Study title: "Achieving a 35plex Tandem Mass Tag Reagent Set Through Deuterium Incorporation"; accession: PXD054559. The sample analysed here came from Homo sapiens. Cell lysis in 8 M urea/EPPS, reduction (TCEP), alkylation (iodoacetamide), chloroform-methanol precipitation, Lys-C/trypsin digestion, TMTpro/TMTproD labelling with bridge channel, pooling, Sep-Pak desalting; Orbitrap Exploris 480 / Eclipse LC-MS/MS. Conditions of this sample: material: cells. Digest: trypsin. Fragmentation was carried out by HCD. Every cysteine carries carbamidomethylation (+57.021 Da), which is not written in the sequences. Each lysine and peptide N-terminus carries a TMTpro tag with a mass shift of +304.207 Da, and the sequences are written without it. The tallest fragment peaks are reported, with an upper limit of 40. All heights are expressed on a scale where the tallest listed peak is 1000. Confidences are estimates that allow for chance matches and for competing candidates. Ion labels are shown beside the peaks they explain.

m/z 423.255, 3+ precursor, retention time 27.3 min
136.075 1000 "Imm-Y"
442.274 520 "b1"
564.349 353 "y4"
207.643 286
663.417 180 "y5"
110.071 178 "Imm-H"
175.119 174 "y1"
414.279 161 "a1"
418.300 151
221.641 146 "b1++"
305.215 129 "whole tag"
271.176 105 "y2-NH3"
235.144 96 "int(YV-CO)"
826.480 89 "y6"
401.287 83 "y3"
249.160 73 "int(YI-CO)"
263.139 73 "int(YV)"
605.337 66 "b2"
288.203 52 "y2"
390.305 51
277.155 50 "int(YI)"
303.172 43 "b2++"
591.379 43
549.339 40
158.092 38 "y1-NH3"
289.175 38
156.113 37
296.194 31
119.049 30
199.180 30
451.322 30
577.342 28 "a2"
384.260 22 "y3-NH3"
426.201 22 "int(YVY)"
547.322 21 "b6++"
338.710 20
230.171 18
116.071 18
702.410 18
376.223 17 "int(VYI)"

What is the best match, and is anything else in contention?
HYVYIIR
How sure: 99%
Could also be: n/a

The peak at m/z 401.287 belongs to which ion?
The annotation at m/z 401.287 is y3, which stands for the last 3 residues (IIR), charge 1+.

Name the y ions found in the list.
y1, y2, y3, y4, y5 and y6.

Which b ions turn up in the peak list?
b1, b2 and b6.